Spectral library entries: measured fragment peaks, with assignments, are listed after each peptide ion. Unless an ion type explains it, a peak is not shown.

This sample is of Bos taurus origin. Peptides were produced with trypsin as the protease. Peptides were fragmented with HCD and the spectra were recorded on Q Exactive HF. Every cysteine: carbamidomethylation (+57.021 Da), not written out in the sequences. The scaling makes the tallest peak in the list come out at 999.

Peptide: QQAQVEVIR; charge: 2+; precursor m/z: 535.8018
175.12 299 y1
239.11 165 b2-H2O
240.10 371 b2-NH3
257.13 115 b2
311.14 187 b3-NH3
516.31 407 y4
526.80 999 parent-H2O 2+
615.38 468 y5
743.44 176 y6
814.48 578 y7
Estimated probability: 0.99

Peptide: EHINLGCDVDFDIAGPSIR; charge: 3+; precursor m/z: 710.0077
175.12 206 y1
378.13 120 int. DFD
380.19 92 b3
470.20 103 b8 2+
472.29 253 y4
494.24 89 b4
529.31 919 y5
600.35 999 y6
607.32 169 b5
664.34 159 b6
713.43 268 y7
828.46 244 y8
939.40 221 b8
975.52 115 y9
1038.48 181 b9
1090.56 222 y10
1153.50 122 b10
1415.60 212 b12
Estimated probability: 0.98